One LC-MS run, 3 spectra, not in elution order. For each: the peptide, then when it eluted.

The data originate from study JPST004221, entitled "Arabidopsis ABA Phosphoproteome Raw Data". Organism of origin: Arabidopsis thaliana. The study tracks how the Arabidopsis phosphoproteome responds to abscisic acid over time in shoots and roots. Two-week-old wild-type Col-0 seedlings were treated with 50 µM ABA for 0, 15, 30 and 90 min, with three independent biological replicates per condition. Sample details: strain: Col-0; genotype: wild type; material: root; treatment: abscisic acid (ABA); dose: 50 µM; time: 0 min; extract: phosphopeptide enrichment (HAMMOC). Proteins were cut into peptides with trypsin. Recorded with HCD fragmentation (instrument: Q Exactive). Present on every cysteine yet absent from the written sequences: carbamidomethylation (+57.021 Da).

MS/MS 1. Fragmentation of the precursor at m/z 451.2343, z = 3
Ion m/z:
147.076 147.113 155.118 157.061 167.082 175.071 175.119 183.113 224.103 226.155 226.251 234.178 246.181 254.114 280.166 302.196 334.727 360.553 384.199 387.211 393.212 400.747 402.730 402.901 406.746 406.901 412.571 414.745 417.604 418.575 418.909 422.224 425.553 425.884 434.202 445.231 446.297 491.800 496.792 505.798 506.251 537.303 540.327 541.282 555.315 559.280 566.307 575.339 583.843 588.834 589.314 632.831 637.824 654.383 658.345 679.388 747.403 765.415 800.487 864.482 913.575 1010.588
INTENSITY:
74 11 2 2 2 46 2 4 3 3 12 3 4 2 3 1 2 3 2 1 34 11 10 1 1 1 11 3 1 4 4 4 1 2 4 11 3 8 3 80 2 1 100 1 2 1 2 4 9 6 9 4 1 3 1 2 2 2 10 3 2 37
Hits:
1. SSPS(ph)LPKETVVK (0.99)
Fragment annotation:
- y10-H3PO4^2, 540.327
- a2, 147.076
- b2, 175.071
- y10^3, 393.212
- precursor-H2O^3, 445.231
- y1, 147.113
- y7^2, 400.747
- y7, 800.487
- y10^2, 589.314
- y11-H3PO4^2, 583.843
- y9-H3PO4^2, 491.800
- y11^2, 632.831
- y2, 246.181
- y11^3, 422.224
- precursor-H3PO4^3+i, 418.909
- precursor-H3PO4^3, 418.575
- y5, 575.339
- y4, 446.297
- PKETVV internal, 654.383
- PK internal, 226.155
- y8, 913.575
- b3-H2O, 254.114
- b2-H2O, 157.061
- PKETV internal, 555.315
RT (min): 49.4

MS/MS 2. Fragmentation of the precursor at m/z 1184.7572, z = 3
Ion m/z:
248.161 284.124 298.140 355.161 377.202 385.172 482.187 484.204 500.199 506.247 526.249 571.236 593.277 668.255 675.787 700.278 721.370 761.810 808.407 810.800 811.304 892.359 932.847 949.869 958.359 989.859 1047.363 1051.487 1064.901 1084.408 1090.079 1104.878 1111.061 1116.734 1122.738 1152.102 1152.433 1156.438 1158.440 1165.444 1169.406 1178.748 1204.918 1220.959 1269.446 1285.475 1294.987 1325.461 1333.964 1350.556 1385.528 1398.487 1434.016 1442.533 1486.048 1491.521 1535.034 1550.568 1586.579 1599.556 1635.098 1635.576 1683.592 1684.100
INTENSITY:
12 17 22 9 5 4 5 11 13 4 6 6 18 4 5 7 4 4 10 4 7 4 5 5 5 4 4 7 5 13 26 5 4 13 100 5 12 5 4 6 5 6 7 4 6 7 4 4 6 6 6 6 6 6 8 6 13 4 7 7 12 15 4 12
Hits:
1. DAPAESDAEEEAEDDDNEGDDS(ph)DNESKSEETK (0.99)
Fragment annotation:
- y30^3, 1122.738
- PAE internal, 298.140
- y5, 593.277
- b3, 284.124
- y27^2, 1535.034
- PAESD internal, 500.199
- y30^2+i, 1684.100
- y2, 248.161
- precursor-H3PO4^3+i, 1152.433
- b5, 484.204
- y7, 808.407
- b4, 355.161
- y27-H3PO4^2, 1486.048
- y28^2, 1599.556
- y14^2+i, 811.304
- y21^2, 1204.918
- y9, 1051.487
- y24^2, 1398.487
- y9^2, 526.249
- y26^2, 1491.521
- b6, 571.236
- y23^2, 1333.964
- y25^2, 1434.016
- y26-H3PO4^2, 1442.533
- y12-H3PO4, 1350.556
- y22^2, 1269.446
- precursor-H2O^3, 1178.748
- y19^2, 1104.878
- y3, 377.202
- y12-H3PO4^2, 675.787
- y20^2, 1169.406
- precursor-H3PO4^3, 1152.102
- b7-H2O, 668.255
- PAES internal, 385.172
- y17^2, 989.859
- y30^2, 1683.592
- y14^2, 810.800
- y28-H3PO4^2, 1550.568
- y23-NH3^2, 1325.461
- y4, 506.247
- y18^2, 1047.363
- y6, 721.370
- y14-H3PO4^2, 761.810
RT (min): 36.4

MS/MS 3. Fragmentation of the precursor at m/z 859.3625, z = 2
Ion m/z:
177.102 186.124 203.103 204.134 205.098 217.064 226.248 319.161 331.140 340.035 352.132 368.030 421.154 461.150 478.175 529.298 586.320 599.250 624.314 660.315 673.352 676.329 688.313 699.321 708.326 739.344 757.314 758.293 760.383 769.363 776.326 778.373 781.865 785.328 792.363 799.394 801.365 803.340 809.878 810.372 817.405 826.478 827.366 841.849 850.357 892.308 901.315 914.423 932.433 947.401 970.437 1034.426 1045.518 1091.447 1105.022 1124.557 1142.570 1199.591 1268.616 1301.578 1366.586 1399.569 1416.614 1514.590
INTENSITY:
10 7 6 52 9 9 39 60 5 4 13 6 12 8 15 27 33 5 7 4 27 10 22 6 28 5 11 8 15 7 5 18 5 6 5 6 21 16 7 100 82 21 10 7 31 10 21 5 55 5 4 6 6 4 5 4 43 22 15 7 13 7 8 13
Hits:
1. GFM(ox)S(ph)GPLDGSSGPIDGK (0.99)
Fragment annotation:
- precursor-H3PO4^2, 810.372
- y9, 817.405
- y3, 319.161
- y10, 932.433
- y2, 204.134
- y12, 1142.570
- y6, 586.320
- precursor-H2O^2, 850.357
- y15-H3PO4^2, 708.326
- y5, 529.298
- y7, 673.352
- b7-H3PO4, 688.313
- y13, 1199.591
- b8, 901.315
- b8-H3PO4, 803.340
- y14-H3PO4, 1268.616
- b5-H3PO4, 478.175
- y8, 760.383
- b3, 352.132
- y14, 1366.586
- b15, 1514.590
- b4-H3PO4, 421.154
- y15^2, 757.314
- precursor-CH4SO^2, 827.366
- a2, 177.102
- b2, 205.098
- b15-H3PO4, 1416.614
- b14-H3PO4, 1301.578
- b14, 1399.569
- y2-H2O, 186.124
- y9-H2O, 799.394
- y11, 1045.518
- b11-H3PO4, 1034.426
- b10-H3PO4, 947.401
- y10-H2O, 914.423
- y16-H3PO4^2, 781.865
- b12-H3PO4, 1091.447
- y12-H2O, 1124.557
RT (min): 72.5